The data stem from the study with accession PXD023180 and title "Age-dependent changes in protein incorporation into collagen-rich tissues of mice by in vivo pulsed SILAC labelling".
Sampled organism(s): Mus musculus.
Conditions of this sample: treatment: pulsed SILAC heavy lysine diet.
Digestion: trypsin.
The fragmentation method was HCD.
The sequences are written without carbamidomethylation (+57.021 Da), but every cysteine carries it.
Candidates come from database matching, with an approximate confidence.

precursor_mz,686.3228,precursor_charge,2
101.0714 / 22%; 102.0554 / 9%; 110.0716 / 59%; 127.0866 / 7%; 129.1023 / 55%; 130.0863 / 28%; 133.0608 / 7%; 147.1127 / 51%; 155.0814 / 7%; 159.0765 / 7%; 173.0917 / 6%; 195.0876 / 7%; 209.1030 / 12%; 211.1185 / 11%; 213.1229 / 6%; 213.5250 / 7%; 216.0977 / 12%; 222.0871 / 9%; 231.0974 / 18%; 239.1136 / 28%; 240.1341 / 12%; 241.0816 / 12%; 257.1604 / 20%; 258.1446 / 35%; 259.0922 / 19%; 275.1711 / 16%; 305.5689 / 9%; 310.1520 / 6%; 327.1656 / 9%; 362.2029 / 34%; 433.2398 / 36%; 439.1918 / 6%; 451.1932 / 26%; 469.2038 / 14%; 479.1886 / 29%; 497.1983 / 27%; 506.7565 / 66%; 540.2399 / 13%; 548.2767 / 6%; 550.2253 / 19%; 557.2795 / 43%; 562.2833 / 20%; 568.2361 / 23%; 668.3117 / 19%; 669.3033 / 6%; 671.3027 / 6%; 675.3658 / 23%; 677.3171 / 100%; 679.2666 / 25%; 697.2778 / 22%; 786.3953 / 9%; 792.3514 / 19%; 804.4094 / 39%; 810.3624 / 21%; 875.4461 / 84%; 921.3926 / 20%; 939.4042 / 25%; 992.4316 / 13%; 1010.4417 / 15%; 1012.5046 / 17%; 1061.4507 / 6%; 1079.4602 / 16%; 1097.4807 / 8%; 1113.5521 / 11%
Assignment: EETHAELEASQK [very strong, 99%]
PTMs: none | Chemical formula: C56H90N16O24 | Theoretical neutral mass: 1370.6314 Da | Mass error: -0.2 ppm | Share of listed intensity explained: 89% | Bond coverage: 10 of 11 | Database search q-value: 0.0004 | Precursor neutral mass: 1370.631 Da | Termini: one end was not made by the enzyme
Identified fragments: 101.0714 imm(Q); 102.0554 a1; 110.0716 imm(H); 129.1023 y1-H2O; 130.0863 y1-NH3; 147.1127 y1; 159.0765 int AS; 209.1030 int HA; 211.1185 int TH-CO; 216.0977 int SQ; 231.0974 a2; 239.1136 int TH; 241.0816 b2-H2O; 257.1604 y2-H2O; 258.1446 y2-NH3; 259.0922 b2; 275.1711 y2; 310.1520 int THA; 362.2029 y3; 433.2398 y4; 439.1918 int ETHA; 469.2038 a4; 479.1886 b4-H2O; 497.1983 b4; 506.7565 y9++; 540.2399 b10-H2O++; 548.2767 y10-H2O++; 550.2253 b5-H2O; 557.2795 y10++; 562.2833 y5; 568.2361 b5; 675.3658 y6; 677.3171 p-H2O++; 679.2666 b6-H2O; 697.2778 b6; 786.3953 y7-H2O; 792.3514 b7-H2O; 804.4094 y7; 810.3624 b7; 875.4461 y8; 921.3926 b8-H2O; 939.4042 b8; 992.4316 b9-H2O; 1010.4417 b9; 1012.5046 y9; 1079.4602 b10-H2O; 1097.4807 b10; 1113.5521 y10